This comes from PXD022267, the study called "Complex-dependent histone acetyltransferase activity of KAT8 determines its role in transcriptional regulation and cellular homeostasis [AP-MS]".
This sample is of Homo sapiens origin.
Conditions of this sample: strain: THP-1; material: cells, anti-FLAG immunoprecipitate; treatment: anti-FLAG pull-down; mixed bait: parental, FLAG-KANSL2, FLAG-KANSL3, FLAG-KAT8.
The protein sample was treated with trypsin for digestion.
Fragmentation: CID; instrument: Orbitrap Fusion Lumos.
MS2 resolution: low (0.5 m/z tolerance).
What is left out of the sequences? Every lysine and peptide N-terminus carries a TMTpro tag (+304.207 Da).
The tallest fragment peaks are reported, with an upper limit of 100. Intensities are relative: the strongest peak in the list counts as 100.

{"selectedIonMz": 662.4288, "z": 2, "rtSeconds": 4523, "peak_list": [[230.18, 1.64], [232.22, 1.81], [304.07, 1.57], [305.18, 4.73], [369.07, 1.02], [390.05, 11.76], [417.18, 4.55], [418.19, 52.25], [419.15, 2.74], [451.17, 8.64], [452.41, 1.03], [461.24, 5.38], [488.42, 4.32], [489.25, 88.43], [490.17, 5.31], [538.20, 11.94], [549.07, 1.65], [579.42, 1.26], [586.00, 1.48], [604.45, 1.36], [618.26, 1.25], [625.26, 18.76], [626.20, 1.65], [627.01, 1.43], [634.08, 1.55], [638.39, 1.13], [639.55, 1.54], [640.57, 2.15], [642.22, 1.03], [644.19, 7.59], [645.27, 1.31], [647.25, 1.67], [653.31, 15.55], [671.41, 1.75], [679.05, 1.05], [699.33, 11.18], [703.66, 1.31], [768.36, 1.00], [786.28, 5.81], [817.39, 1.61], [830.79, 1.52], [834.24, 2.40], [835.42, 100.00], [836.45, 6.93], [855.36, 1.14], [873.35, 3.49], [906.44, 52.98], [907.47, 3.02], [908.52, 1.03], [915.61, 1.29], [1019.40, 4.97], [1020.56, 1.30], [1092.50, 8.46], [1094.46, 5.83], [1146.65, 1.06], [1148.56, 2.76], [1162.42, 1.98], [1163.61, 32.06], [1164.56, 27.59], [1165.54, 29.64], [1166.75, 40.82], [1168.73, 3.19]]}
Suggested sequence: LAPLSSK
Chance of being right: 0.99
Mods: only the fixed ones
Monoisotopic mass: 1322.8419 Da
Precursor mass error: +0.9 ppm
Share of listed intensity explained: 65%
Bonds covered: 5 of 6
Organism: Homo sapiens
Precursor neutral mass: 1322.843 Da
Termini: one end was not made by the enzyme
Fragment annotation:
a(1)	390.05
b(1)	418.19
b(1) isotope	419.15
y(1)	451.17
a(2)	461.24
b(2)	489.25
b(2) isotope	490.17
y(2)	538.20
y(3)	625.26
y(3) isotope	626.20
precursor-H2O(2+)	653.31
b(4)	699.33
b(5)	786.28
y(5)	835.42
y(5) isotope	836.45
b(6)	873.35
y(6)	906.44
y(6) isotope	907.47